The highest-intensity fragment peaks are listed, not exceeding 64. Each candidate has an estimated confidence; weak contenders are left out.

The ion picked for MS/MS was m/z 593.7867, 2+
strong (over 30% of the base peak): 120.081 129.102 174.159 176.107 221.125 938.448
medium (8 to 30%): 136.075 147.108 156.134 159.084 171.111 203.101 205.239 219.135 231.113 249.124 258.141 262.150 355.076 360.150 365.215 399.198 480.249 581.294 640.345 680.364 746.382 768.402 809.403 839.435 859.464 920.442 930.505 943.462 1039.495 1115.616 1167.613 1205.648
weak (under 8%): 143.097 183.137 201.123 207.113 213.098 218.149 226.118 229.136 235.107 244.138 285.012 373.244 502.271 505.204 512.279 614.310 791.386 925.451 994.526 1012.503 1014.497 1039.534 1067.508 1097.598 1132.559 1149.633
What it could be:
1. FTEEVTDFAK 99%
Modifications: none
Elemental formula: C54H79N11O19
Error: +2.9 ppm
Intensity explained: 48%
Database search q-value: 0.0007
Annotated peaks: y1-H2O = 129.102, imm(F) = 120.081, y8 = 938.448, a2 = 221.125, y7 = 809.403, y5 = 581.294, y9 = 1039.495, y6 = 680.364, y3 = 365.215, b2-H2O = 231.113, b2 = 249.124, y4 = 480.249, y8-H2O = 920.442, b3-H2O = 360.150, y2 = 218.149, y2-NH3 = 201.123, y7-H2O = 791.386

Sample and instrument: The protein sample was treated with trypsin for digestion.